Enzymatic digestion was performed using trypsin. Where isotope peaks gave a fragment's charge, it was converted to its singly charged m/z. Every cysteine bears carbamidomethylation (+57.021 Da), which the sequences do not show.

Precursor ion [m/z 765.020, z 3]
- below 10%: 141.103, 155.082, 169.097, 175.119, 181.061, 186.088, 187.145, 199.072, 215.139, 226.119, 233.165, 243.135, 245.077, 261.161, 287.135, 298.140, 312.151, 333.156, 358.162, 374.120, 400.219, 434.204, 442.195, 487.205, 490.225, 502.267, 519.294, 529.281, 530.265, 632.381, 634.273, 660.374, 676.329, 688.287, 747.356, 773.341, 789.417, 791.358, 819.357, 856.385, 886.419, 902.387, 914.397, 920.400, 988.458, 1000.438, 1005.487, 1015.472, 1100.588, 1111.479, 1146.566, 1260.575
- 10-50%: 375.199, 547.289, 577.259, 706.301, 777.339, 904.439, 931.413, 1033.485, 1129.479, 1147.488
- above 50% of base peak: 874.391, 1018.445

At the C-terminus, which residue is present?
Arginine, written R.

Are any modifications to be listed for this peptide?
No, none to report.

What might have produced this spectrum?
ITGQFIEDEIESGPAESDAER
Estimated probability: 0.99
Competing matches: none close

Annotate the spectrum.
175.119 = y1; 375.199 = y3; 490.225 = y4; 577.259 = y5; 706.301 = y6; 777.339 = y7; 874.391 = y8; 931.413 = y9; 1018.445 = y10; 1147.488 = y11; 1260.575 = y12; 215.139 = b2; 400.219 = b4; 547.289 = b5; 660.374 = b6; 789.417 = b7; 904.439 = b8; 1033.485 = b9; 1146.566 = b10; 287.135 = y2-17; 688.287 = y6-18; 856.385 = y8-18; 1000.438 = y10-18; 1129.479 = y11-18; 529.281 = b5-18; 530.265 = b5-17; 1015.472 = b9-18; 187.145 = a2; 519.294 = a5; 632.381 = a6; 1005.487 = a9; 141.103 = int PA-28; 155.082 = int GP; 169.097 = int PA; 186.088 = int GQ; 226.119 = int GPA; 233.165 = int FI-28; 243.135 = int IE; 245.077 = int ED; 261.161 = int FI; 298.140 = int PAE; 333.156 = int GQF; 358.162 = int IED; 374.120 = int EDE; 434.204 = int TGQF; 487.205 = int IEDE

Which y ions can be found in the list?
y1, y3, y4, y5, y6, y7, y8, y9, y10, y11 and y12.